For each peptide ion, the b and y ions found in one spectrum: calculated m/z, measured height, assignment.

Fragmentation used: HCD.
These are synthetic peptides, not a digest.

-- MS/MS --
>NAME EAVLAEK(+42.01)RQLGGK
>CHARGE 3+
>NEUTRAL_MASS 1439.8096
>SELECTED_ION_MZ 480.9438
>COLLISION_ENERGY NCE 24
201.087(5) b2
261.156(2) y3
300.155(1) b3
329.703(1) y6++
414.756(6) y7++
470.267(2) b8++
479.277(25) y8++
514.796(100) y9++
571.338(83) y10++
620.872(26) y11++
656.391(3) y12++

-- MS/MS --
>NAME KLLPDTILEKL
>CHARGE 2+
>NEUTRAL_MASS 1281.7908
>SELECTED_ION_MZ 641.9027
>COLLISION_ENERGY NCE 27
132.102(1) y1
242.186(13) b2
260.197(24) y2
355.270(46) b3
389.239(8) y3
464.771(5) y8++
502.324(7) y4
512.308(2) b9++
521.313(8) y9++
567.350(6) b5
576.355(4) b10++
615.408(2) y5
668.398(3) b6
716.455(9) y6
781.482(14) b7
831.482(3) y7
894.566(22) b8
928.535(100) y8
1023.608(53) b9
1041.619(46) y9
1151.703(3) b10
1154.703(24) y10

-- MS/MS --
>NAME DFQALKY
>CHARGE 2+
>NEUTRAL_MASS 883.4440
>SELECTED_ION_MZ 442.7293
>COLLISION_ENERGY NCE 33
182.081(38) y1
263.103(31) b2
310.176(100) y2
385.216(1) y6++
391.161(28) b3
423.260(28) y3
462.198(21) b4
494.297(34) y4
575.282(1) b5
622.356(24) y5

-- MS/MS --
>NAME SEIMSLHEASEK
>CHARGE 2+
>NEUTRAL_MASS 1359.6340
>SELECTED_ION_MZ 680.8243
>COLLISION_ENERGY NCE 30
147.113(13) y1
217.082(100) b2
276.155(5) y2
330.166(62) b3
350.667(2) y6++
363.187(10) y3
407.209(1) y7++
434.225(13) y4
450.725(10) y8++
461.206(6) b4
516.245(33) y9++
548.238(5) b5
563.267(20) y5
572.787(57) y10++
637.308(7) y11++
700.326(47) y6
798.381(6) b7
813.410(22) y7
900.442(76) y8
927.424(7) b8
998.461(8) b9
1031.483(71) y9
1085.493(3) b10
1144.567(26) y10
1214.536(4) b11

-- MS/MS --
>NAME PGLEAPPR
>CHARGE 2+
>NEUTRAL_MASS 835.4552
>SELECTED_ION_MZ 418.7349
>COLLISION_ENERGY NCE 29
155.081(45) b2
175.119(17) y1
268.166(20) b3
272.172(7) y2
369.224(38) y3
397.208(14) b4
440.262(56) y4
468.245(8) b5
569.304(54) y5
682.388(30) y6
739.410(100) y7

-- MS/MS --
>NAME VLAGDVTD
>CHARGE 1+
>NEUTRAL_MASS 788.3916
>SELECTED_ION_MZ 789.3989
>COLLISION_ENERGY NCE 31
213.160(100) b2
235.092(58) y2
284.197(28) b3
334.161(9) y3
341.218(8) b4
456.245(95) b5
555.314(19) b6
577.246(9) y6
656.361(8) b7
690.330(5) y7

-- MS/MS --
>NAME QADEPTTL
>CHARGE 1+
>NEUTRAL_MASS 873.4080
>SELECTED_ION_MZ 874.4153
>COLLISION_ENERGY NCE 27
200.103(3) b2
233.150(6) y2
315.130(4) b3
334.197(2) y3
431.250(100) y4
444.173(29) b4
541.225(3) b5
560.293(7) y5
642.273(9) b6
675.320(3) y6
743.321(13) b7

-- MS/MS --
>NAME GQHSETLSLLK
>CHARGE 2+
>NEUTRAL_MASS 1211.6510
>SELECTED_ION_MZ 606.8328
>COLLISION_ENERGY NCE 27
147.113(35) y1
186.087(16) b2
260.197(12) y2
323.146(20) b3
373.281(2) y3
410.178(5) b4
460.313(6) y4
477.238(6) b9++
514.293(100) y9++
533.780(7) b10++
539.221(3) b5
640.269(3) b6
674.445(7) y6
753.353(12) b7
803.487(13) y7
840.385(6) b8
890.519(32) y8
953.469(19) b9
1027.578(18) y9
1066.553(14) b10

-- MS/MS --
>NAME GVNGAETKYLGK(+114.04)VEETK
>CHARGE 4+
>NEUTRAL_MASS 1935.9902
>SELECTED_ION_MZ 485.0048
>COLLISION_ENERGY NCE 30
136.074(50) immonium Y
147.113(50) y1
157.097(100) b2
248.160(92) y2
271.140(14) b3
303.161(8) y5++
377.203(31) y3
424.230(21) y6++
452.740(17) y7++
506.246(69) y4
509.282(12) y8++
556.293(10) y14+++
563.953(11) b15+++
594.307(11) y15+++
605.314(77) y5
654.862(20) y10++
705.385(58) y11++
769.907(53) y12++
805.425(49) y13++
833.936(44) y14++
847.452(17) y6
904.473(55) y7
1017.557(20) y8
1180.621(23) y9

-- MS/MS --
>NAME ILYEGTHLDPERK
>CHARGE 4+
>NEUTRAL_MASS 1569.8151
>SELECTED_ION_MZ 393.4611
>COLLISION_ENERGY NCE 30
147.113(7) y1
152.111(1) y2++
227.175(14) b2
265.158(52) y4++
303.214(10) y2
432.257(15) y3
447.743(31) y7++
448.890(2) y11+++
498.267(6) y8++
526.778(48) y9++
529.309(100) y4
591.299(56) y10++
644.336(31) y5
672.831(37) y11++
757.420(24) y6
894.479(6) y7
1052.548(3) y9

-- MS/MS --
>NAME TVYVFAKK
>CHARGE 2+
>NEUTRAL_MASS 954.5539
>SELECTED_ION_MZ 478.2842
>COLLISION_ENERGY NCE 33
147.113(29) y1
201.123(33) b2
275.208(18) y2
346.245(16) y3
364.187(5) b3
378.226(5) y6++
493.313(34) y4
592.382(23) y5
755.445(100) y6
854.513(3) y7

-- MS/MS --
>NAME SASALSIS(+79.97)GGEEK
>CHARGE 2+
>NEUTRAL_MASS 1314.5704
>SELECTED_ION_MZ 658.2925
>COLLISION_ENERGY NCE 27
147.113(16) y1
159.076(36) b2
246.108(24) b3
276.155(7) y2
317.146(33) b4
405.198(17) y3
430.230(35) b5
500.223(12) y9++
517.262(6) b6
519.241(19) y5
535.742(5) y10++
686.239(30) y6
799.323(13) y7
886.355(100) y8
999.439(47) y9
1070.477(20) y10
1157.509(30) y11

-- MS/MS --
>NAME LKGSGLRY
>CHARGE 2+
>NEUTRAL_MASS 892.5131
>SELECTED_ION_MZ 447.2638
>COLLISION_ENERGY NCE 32
182.081(8) y1
242.186(4) b2
390.722(22) y7++
508.288(3) y4
595.320(9) y5
652.341(100) y6
780.436(8) y7

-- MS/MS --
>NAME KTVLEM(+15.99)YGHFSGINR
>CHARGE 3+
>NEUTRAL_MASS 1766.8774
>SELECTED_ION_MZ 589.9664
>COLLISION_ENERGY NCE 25
538.266(22) b9++
546.299(33) y5
599.277(11) y10++
611.800(11) b10++
663.798(22) y11++
693.368(33) y6
720.340(33) y12++
769.875(56) y13++
820.398(100) y14++